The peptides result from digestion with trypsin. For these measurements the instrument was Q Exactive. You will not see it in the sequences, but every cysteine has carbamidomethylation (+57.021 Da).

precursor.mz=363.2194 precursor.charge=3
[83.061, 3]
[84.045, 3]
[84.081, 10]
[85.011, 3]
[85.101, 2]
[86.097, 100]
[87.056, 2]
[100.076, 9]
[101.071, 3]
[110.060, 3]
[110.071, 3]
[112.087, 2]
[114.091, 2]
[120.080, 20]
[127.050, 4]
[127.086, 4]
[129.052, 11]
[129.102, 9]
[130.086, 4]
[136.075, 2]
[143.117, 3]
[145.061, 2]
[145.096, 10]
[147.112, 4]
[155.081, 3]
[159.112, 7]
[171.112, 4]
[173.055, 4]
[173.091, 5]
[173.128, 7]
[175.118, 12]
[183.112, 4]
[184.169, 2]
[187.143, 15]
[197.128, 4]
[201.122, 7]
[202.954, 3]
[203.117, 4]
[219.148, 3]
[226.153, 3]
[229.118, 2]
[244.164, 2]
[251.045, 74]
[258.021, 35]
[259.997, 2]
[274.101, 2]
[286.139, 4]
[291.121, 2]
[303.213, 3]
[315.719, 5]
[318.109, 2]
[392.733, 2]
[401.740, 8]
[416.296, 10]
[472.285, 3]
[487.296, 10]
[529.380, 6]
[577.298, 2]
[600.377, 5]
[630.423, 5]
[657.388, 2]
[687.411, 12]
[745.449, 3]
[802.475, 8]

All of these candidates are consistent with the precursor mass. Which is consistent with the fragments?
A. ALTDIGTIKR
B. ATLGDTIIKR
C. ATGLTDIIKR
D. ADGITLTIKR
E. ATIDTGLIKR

Selected: B, ATLGDTIIKR. Matches (b and y ions) = 5 for A, 10 for B, 6 for C, 5 for D and 7 for E.

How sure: 99%
Ions assigned:
m/z 84.08: imm. K-NH3
m/z 86.10: imm. L/I
m/z 112.09: imm. R-NH3
m/z 145.10: a2
m/z 155.08: b2-H2O
m/z 173.09: b2
m/z 175.12: y1
m/z 274.10: internal GDT
m/z 303.21: y2
m/z 315.72: y5^2+
m/z 392.73: y7-H2O^2+
m/z 401.74: y7^2+
m/z 416.30: y3
m/z 529.38: y4
m/z 630.42: y5
m/z 745.45: y6
m/z 802.48: y7
Likely co-fragmented peptide: LGDLSISRPK (3+, m/z 362.55): y1 147.11, b2 171.11, y2 244.16, b3 286.14, y4 487.30, y5 600.38, y6 687.41